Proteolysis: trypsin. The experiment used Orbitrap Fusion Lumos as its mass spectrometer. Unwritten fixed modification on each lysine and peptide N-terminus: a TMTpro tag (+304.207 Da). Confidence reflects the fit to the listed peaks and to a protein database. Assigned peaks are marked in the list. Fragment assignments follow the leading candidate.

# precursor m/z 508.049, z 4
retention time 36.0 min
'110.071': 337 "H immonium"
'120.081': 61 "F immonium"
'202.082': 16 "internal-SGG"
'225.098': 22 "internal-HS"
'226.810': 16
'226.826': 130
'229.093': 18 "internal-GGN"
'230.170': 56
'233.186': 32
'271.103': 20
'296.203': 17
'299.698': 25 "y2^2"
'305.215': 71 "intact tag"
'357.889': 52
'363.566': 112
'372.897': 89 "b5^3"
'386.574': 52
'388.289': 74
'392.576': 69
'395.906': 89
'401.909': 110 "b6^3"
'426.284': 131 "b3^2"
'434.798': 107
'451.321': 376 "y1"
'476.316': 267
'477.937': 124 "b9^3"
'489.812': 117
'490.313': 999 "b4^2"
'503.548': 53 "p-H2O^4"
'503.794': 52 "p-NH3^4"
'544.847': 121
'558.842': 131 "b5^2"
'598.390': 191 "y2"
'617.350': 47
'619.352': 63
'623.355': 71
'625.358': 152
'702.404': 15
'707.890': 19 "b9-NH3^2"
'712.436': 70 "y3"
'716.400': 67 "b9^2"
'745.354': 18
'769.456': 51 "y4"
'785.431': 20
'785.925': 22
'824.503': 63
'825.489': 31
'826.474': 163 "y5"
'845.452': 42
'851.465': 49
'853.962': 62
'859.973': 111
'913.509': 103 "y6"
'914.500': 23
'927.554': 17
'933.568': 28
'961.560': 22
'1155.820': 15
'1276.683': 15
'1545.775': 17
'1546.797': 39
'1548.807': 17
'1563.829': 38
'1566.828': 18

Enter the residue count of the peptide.
11 residues in total.

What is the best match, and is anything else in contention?
KGGQHSGGNFK - secure, 99%

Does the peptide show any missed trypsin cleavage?
Missed sites: 1, after K1.

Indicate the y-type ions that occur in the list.
y1, y2, y3, y4, y5 and y6.

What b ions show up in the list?
b3, b4, b5, b6 and b9.